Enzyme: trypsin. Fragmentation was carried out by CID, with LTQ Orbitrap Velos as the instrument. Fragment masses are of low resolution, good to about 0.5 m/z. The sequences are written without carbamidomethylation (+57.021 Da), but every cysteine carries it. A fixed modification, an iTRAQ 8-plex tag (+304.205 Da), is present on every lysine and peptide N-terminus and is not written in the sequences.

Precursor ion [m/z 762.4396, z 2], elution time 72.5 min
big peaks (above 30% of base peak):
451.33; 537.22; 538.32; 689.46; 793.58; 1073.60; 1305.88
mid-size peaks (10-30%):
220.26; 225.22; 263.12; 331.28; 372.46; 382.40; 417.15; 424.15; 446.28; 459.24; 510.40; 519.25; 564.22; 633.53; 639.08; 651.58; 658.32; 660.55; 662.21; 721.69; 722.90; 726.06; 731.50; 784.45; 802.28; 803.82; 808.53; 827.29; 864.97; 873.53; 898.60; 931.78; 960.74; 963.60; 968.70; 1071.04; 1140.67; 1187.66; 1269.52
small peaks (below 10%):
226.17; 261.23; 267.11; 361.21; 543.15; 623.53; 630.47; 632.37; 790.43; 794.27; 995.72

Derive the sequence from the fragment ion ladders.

Precursor at m/z 762.4396 and 2+, hence neutral mass 1522.865 Da.

Take water plus a proton (19.018) as the start and read the y series from the C-terminus:
y1 451.33: +432.31 = K(+304.21)
y2 564.22: +112.89 = L/I
y3 651.58: +87.36 = S
y5 793.58: +142.00 = maybe A + A
Going from the last y ion to the whole peptide (MH+): 730.29 = a gap (residues unknown)

b ladder, starting at 1.007 for a proton, read from the N-terminus:
b(n) 660.55: +659.54 = a gap (residues unknown)
b(n) 731.50: +70.95 = A
b(n) 802.28: +70.78 = A
b(n) 873.53: +71.25 = A
b(n) 1073.60: +200.07 = a gap that may be A + E, or L/I + S, or T + V (this step gives no order)
Gap from the last b ion to MH+ - H2O: 432.26 = K(+304.21)

Partial sequence: [659.54 Da]AAASLK. Any L could be I.

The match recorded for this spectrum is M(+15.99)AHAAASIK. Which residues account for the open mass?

- (+304.21)-M(+15.99)AH: calculated 659.337, observed 659.54
Calculated mass 1522.875 Da; observed 1522.865 Da.

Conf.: good, 90%
Fragment assignments:
424.15  a1 or y6-H2O(2+)
451.33  y1
537.22  y8(2+) or b8(2+)
564.22  y2
632.37  a3
633.53  y3-H2O
651.58  y3
660.55  b3
731.50  b4
784.45  b5-H2O
793.58  y5
802.28  b5
873.53  b6
1073.60  b8